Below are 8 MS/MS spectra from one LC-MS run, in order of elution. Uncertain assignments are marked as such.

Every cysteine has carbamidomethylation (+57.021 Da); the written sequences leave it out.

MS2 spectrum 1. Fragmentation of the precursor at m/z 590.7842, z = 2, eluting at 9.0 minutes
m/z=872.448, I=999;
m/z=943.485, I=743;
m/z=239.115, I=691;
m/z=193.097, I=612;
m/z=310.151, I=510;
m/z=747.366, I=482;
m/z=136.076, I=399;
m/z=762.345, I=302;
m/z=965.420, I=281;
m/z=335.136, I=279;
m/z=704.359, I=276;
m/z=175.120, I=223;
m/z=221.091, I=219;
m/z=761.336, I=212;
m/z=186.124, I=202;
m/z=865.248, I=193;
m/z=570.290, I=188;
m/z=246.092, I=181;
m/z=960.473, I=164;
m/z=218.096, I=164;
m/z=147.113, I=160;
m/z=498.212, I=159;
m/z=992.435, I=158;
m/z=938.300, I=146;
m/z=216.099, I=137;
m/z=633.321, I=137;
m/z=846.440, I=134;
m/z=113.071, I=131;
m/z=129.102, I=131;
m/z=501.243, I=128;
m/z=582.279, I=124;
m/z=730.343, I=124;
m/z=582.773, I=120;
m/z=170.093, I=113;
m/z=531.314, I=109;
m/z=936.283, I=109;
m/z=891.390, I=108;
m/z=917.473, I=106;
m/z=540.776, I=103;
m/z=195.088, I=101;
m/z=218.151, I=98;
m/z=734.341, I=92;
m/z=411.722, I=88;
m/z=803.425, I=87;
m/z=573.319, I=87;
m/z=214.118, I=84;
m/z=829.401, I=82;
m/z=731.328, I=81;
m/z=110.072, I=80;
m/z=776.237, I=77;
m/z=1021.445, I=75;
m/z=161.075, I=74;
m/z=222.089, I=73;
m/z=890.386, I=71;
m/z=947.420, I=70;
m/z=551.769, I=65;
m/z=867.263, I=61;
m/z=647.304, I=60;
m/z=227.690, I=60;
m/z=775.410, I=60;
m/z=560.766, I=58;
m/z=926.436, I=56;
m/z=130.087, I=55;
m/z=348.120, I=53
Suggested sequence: GYNVNDEK[Carbamyl]AK (prob. 0.90)
PTMs: carbamylation on K8
Monoisotopic mass: 1179.5520 Da
Mass error: +1.5 ppm
Share of listed intensity explained: 27%
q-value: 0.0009
Measured neutral mass: 1179.554 Da
Interpreted peaks: 193.10 a2, 747.37 y6, 136.08 imm(Y), 335.14 b3, 221.09 b2, 960.47 y8, 147.11 y1, 633.32 y5, 846.44 y7, 129.10 y1-H2O, 730.34 y6-NH3, 218.15 y2, 829.40 y7-NH3, 130.09 y1-NH3

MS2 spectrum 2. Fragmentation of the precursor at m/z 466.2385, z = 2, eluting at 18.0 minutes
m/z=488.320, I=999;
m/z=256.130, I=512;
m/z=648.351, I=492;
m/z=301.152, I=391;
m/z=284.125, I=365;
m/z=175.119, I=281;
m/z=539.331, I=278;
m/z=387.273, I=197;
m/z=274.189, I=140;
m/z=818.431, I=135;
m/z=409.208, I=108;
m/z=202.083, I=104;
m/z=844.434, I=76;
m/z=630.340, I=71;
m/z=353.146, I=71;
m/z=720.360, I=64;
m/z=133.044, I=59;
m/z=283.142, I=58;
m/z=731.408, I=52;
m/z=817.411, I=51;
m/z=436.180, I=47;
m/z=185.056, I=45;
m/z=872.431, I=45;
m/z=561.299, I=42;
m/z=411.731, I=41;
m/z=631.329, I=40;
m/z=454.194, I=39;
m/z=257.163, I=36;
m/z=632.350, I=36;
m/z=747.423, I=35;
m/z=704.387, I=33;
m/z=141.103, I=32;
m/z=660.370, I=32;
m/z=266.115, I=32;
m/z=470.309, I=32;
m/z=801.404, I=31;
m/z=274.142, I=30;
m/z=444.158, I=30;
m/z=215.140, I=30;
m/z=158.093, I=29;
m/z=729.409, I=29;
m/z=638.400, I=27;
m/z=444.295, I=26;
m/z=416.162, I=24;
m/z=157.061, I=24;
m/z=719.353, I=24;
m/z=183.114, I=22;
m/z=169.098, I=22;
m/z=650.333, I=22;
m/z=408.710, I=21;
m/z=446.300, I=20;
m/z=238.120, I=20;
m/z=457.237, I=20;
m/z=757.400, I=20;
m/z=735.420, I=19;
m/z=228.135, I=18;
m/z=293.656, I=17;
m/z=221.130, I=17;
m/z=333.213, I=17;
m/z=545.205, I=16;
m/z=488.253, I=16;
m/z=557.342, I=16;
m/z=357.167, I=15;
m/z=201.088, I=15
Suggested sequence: SN[Ammonia-loss]VCTLVR (prob. 0.75) or none of these (prob. 0.25)
Measured neutral mass: 930.462 Da
Interpreted peaks: 488.32 y4, 256.13 a3, 648.35 y5, 284.13 b3, 175.12 y1, 387.27 y3, 274.19 y2, 844.43 y7, 630.34 y5-H2O, 133.04 imm(C(cam)), 185.06 b2, 631.33 y5-NH3, 257.16 y2-NH3, 747.42 y6, 266.12 b3-H2O, 470.31 y4-H2O, 444.16 b4, 215.14 int TL, 158.09 y1-NH3, 729.41 y6-H2O, 416.16 a4, 157.06 a2, 457.24 precursor-H2O++, 545.21 b5

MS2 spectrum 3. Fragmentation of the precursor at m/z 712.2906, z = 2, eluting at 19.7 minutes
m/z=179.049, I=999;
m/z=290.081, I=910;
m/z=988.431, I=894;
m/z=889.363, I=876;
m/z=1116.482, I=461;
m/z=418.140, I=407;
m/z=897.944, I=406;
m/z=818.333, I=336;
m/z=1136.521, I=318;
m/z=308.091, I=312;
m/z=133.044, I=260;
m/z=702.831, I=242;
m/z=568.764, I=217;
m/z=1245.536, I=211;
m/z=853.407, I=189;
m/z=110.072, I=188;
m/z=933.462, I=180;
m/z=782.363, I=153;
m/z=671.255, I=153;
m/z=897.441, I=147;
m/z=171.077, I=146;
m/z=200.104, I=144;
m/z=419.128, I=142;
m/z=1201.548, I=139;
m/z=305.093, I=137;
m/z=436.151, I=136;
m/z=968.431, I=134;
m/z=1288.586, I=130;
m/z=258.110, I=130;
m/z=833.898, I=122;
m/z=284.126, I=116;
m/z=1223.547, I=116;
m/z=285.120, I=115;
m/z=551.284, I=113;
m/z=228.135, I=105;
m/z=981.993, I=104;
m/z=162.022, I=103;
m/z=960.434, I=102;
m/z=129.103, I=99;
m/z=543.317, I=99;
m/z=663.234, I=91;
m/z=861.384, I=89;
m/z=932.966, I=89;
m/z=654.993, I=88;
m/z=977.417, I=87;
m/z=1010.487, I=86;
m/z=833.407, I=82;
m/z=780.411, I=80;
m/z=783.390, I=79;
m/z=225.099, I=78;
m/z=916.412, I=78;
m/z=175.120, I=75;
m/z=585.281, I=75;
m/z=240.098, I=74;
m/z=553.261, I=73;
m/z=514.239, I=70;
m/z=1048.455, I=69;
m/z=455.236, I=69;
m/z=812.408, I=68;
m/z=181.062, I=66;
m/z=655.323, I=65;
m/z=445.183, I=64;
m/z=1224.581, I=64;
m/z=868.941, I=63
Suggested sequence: SGCAASHFAVQEC (prob. 0.99)
PTMs: only the fixed ones
Monoisotopic mass: 1422.5656 Da
Mass error: +0.7 ppm
Share of listed intensity explained: 59%
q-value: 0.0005
Measured neutral mass: 1422.567 Da
Interpreted peaks: 179.05 y1, 290.08 y2-H2O, 988.43 b10, 889.36 b9, 1116.48 b11, 418.14 y3-H2O, 818.33 b8, 308.09 y2, 133.04 imm(C(cam)), 1245.54 b12, 110.07 imm(H), 671.26 b7, 419.13 y3-NH3, 305.09 b3, 436.15 y3, 258.11 int QE, 228.14 int VQ, 960.43 a10, 977.42 y8, 225.10 int SH, 240.10 int QE-H2O, 1048.46 y9, 445.18 b9++

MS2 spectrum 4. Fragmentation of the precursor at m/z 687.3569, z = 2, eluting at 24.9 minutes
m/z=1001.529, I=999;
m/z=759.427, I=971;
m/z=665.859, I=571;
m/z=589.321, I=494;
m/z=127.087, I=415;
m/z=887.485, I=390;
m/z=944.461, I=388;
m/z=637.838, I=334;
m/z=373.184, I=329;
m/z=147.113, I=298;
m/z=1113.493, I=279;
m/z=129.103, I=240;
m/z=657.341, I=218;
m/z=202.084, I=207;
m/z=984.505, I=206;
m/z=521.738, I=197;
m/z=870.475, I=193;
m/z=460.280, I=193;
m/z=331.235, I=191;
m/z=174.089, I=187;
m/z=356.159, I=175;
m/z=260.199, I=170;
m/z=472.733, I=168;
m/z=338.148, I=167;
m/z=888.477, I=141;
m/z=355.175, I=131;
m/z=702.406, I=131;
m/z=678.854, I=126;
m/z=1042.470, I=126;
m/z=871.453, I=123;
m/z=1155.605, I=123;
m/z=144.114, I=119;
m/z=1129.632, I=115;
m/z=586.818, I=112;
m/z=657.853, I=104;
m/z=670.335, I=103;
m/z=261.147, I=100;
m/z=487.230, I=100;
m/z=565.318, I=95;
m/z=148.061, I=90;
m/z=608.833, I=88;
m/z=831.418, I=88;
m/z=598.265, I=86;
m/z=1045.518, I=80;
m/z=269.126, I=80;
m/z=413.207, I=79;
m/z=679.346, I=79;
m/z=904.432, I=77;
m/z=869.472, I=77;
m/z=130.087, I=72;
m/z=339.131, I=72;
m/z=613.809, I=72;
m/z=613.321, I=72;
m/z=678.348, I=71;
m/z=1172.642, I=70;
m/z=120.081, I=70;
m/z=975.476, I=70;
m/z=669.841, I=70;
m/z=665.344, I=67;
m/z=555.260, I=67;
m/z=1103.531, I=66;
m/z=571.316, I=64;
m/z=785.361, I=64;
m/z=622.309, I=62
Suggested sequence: NSK[Carbamyl]NQGIEEALK (prob. 0.90)
PTMs: carbamylation on K3
Monoisotopic mass: 1372.6947 Da
Mass error: +3.3 ppm
Share of listed intensity explained: 53%
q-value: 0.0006
Measured neutral mass: 1372.699 Da
Interpreted peaks: 1001.53 y9, 759.43 y7, 589.32 y5, 887.49 y8, 373.18 b3, 147.11 y1, 129.10 y1-H2O, 202.08 b2, 984.51 y9-NH3, 460.28 y4, 331.24 y3, 174.09 a2, 356.16 b3-NH3, 260.20 y2, 355.18 b3-H2O, 702.41 y6, 1155.61 y10-NH3, 586.82 y10++, 487.23 b4, 598.27 b5-NH3, 869.47 y8-H2O, 130.09 y1-NH3, 678.35 precursor-H2O++, 1172.64 y10, 571.32 y5-H2O

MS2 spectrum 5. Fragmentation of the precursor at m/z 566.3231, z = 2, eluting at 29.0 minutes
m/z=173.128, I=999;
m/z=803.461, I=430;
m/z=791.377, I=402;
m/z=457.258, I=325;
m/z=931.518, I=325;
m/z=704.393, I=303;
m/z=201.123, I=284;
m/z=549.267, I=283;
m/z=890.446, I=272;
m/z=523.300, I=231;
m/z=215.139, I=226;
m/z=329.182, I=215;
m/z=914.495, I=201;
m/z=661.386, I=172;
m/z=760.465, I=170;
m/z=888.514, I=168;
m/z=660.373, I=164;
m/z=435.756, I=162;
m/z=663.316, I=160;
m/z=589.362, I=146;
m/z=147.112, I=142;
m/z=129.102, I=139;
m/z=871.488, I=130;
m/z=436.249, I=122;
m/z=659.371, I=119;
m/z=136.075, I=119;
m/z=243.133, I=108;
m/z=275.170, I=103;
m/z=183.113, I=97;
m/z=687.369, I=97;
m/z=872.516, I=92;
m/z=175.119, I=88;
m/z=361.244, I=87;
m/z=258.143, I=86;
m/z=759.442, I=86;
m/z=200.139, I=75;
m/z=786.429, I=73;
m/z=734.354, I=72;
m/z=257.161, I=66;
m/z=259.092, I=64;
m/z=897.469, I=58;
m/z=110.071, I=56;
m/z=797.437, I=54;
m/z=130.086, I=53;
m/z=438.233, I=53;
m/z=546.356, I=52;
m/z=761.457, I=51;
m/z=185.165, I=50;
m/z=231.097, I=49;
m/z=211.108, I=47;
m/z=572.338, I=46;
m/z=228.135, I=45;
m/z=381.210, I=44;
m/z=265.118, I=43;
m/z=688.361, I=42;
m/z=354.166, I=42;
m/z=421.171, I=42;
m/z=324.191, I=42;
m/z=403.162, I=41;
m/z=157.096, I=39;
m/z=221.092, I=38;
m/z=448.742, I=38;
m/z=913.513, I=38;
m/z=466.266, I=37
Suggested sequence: SIQVDGK[Carbamyl]TIK (prob. 0.90)
PTMs: carbamylation on K7
Monoisotopic mass: 1130.6295 Da
Mass error: +1.9 ppm
Share of listed intensity explained: 50%
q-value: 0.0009
Measured neutral mass: 1130.632 Da
Interpreted peaks: 173.13 a2, 803.46 y7, 457.26 y8-H2O++, 931.52 y8, 704.39 y6, 201.12 b2, 215.14 int TI, 329.18 b3, 914.50 y8-NH3, 589.36 y5, 147.11 y1, 129.10 y1-H2O, 183.11 b2-H2O, 687.37 y6-NH3, 361.24 y3, 200.14 int QV-CO, 786.43 y7-NH3, 130.09 y1-NH3, 572.34 y5-NH3, 228.14 int QV, 913.51 y8-H2O, 466.27 y8++

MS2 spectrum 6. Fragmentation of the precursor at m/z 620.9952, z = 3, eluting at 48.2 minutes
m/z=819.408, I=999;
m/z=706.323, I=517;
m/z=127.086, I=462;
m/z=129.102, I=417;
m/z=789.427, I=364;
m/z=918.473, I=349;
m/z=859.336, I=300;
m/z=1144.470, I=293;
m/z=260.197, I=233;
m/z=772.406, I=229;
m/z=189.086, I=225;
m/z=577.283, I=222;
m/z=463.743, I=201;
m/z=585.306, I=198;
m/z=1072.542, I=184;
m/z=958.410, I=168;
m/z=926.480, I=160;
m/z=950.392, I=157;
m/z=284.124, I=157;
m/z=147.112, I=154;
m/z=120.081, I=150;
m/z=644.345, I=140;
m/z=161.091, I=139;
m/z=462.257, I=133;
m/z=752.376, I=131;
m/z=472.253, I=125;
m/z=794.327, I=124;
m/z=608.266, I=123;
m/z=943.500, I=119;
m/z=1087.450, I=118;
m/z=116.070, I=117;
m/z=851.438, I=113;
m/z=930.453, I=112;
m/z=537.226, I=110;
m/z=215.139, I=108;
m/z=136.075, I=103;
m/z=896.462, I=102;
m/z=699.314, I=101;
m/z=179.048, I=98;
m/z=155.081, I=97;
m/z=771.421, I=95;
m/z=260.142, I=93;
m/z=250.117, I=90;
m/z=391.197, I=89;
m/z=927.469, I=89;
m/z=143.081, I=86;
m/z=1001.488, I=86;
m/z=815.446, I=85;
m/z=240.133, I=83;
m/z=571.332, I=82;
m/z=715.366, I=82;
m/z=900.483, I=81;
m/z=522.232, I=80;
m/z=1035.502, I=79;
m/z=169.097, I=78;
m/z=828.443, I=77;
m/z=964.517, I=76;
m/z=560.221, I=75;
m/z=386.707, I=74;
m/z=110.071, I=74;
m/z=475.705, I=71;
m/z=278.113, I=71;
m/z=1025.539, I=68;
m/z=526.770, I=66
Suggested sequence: STMKPVQK[Carbamyl]VLEDSDLK (prob. 0.90)
PTMs: carbamylation on K8
Monoisotopic mass: 1859.9663 Da
Mass error: -1.3 ppm
Share of listed intensity explained: 48%
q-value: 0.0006
Measured neutral mass: 1859.964 Da
Interpreted peaks: 819.41 y7, 706.32 y6, 129.10 y1-H2O, 918.47 y8, 260.20 y2, 772.41 b7, 189.09 b2, 577.28 y5, 463.74 b8-NH3++, 1072.54 y9-NH3, 926.48 b8-NH3, 147.11 y1, 644.35 b6, 161.09 a2, 462.26 y4, 472.25 b8++, 943.50 b8, 771.42 y13++, 260.14 int MK, 828.44 y14-NH3++, 386.71 b7++, 1025.54 b9-NH3

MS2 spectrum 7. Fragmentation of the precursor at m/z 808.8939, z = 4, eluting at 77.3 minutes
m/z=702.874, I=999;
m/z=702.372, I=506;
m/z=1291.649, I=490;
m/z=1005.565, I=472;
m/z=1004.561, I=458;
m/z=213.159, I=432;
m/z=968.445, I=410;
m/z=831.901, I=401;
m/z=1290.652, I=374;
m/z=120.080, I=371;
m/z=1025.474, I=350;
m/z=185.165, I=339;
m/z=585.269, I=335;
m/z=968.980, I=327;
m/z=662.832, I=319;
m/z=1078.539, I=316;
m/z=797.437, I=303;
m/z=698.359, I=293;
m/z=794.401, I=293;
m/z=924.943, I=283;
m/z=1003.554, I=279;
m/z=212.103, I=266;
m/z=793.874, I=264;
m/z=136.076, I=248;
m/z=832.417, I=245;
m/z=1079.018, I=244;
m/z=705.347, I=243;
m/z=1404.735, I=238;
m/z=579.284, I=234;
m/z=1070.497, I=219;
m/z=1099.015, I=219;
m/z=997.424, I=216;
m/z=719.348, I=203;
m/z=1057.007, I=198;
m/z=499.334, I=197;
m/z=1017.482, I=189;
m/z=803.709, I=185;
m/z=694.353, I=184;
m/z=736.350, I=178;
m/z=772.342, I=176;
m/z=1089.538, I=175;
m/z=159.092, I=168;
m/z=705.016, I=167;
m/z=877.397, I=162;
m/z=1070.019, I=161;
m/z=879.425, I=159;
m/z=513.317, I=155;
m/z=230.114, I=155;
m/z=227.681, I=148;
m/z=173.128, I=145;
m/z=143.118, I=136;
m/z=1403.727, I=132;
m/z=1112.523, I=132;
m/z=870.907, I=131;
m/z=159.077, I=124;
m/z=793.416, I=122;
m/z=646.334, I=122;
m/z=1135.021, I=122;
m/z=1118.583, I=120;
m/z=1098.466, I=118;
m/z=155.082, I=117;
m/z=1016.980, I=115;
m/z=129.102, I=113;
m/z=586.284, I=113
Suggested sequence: VTNGAFTGEISPGMIK[Carbamyl]DCGATWVVLGHSER (prob. 0.40) or none of these (prob. 0.60)
Measured neutral mass: 3231.546 Da
Interpreted peaks: 120.08 imm(F), 1025.47 b20++, 585.27 y5, 1078.54 y19++, 797.44 y7, 698.36 y6, 212.10 int GAT-H2O, 793.87 y14++, 719.35 y19+++, 736.35 y13++, 159.09 imm(W), 877.40 b9, 1070.02 y19-NH3++, 879.43 y15++, 230.11 int GAT, 173.13 a2, 870.91 y15-NH3++

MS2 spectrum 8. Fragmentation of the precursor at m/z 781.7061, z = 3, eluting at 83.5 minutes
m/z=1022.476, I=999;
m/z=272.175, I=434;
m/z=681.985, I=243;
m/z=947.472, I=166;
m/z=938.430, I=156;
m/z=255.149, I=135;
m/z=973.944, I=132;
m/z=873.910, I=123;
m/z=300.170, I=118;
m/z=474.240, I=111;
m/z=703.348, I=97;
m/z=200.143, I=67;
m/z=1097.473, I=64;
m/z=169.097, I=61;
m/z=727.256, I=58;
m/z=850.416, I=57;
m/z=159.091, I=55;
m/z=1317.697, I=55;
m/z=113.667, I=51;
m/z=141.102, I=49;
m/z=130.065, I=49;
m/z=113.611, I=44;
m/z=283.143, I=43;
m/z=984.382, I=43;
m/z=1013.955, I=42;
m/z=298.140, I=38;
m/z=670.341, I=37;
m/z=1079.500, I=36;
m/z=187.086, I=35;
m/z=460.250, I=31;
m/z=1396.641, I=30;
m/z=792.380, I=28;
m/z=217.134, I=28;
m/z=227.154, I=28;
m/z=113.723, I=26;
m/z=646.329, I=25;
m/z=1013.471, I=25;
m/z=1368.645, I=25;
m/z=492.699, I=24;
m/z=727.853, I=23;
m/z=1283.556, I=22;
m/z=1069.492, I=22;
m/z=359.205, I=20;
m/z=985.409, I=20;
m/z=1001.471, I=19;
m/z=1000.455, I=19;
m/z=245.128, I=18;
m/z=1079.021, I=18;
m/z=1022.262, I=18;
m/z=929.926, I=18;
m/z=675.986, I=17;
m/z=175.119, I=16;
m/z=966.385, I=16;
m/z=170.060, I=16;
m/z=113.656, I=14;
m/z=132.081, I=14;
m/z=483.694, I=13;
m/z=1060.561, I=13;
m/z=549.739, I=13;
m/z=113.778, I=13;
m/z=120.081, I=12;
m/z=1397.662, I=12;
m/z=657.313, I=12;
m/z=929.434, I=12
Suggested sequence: WLPAEYEDGLSLPFGWTPSR + a sodium ion in place of a proton (+21.982 Da) (site open) (prob. 0.90)
Measured neutral mass: 2342.096 Da
Interpreted peaks: 1022.48 y18++, 272.18 a2, 681.99 y18+++, 947.47 y8, 938.43 y16++, 973.94 y17++, 873.91 y15++, 300.17 b2, 474.24 y8++, 703.35 y6, 169.10 int PA, 727.26 int PAEYED[Cation:Na], 850.42 y7, 159.09 imm(W), 1317.70 y12, 141.10 int PA-CO, 1013.96 y18-NH3++, 298.14 int PAE, 460.25 y4, 1396.64 b12, 792.38 y14++, 646.33 y5, 1013.47 y18-H2O++, 1368.65 a12, 727.85 y13++, 1283.56 b11, 359.21 y3, 245.13 y2-NH3, 1079.02 y19++, 929.93 y16-NH3++, 175.12 y1, 1060.56 y9, 120.08 imm(F), 929.43 y16-H2O++

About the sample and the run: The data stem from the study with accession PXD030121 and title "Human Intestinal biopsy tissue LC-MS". The material is from Homo sapiens. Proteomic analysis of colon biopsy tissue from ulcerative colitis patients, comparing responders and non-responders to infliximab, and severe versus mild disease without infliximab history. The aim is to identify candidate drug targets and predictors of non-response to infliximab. Sample details: material: colon biopsy tissue; clinical group: severe ulcerative colitis; treatment: none (no infliximab history). Enzyme used for proteolysis: trypsin. Fragment spectra were generated by HCD and measured on Orbitrap Exploris 480.